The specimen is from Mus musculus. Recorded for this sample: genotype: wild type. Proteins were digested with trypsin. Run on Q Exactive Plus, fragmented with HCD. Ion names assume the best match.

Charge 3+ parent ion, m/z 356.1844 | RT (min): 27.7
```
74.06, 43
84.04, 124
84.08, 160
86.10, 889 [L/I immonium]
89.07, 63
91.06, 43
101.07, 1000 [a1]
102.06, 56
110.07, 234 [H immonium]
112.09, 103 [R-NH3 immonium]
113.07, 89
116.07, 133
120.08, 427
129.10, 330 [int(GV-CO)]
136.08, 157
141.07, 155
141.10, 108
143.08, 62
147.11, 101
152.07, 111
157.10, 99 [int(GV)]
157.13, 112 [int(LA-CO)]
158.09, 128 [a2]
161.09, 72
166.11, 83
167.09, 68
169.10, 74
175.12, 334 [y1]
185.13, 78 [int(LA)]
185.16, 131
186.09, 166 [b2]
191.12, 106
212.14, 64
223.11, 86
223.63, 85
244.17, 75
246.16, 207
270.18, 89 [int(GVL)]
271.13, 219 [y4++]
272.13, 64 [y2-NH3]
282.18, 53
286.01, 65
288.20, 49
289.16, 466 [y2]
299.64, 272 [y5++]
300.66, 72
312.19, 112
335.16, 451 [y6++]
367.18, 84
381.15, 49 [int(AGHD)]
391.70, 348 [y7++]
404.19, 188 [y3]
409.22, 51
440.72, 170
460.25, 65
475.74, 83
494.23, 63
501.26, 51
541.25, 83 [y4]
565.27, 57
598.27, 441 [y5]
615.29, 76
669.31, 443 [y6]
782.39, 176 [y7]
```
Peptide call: (+57.02)-AGVLAGHDNR
Assignment confidence: fair